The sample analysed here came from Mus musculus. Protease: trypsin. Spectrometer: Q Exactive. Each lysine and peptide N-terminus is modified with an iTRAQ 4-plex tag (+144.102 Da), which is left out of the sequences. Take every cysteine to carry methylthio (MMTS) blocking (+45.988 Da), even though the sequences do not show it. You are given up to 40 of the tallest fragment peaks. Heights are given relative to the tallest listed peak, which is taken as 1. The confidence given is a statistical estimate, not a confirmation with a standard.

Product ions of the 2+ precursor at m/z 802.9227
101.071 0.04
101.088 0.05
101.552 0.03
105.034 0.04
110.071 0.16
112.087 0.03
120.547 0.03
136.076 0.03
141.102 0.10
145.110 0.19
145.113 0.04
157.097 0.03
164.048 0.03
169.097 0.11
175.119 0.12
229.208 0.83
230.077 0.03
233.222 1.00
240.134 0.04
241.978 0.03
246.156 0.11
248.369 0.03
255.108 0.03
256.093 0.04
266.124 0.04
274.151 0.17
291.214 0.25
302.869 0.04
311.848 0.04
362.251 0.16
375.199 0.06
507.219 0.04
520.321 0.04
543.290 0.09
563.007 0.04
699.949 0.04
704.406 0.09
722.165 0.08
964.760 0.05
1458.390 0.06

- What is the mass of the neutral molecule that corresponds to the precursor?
  The expression (m/z − 1.00728) × 2 evaluates to 1603.831 Da.

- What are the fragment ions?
  291.214: y1 +K
362.251: y2 +A
520.321: y4 +SA
704.406: y6 +PS
274.151: b1 +E
375.199: b2 +T
543.290: b4 +PA
246.156: a1
240.134: PAA internal
145.110: whole tag

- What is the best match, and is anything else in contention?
  ETPAASEAPSSAAK (very high, 99%)

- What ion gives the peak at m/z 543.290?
  The peak at m/z 543.290 comes from b4, that is, the first 4 residues (ETPA), charge 1+.

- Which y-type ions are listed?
  y1, y2, y4 and y6.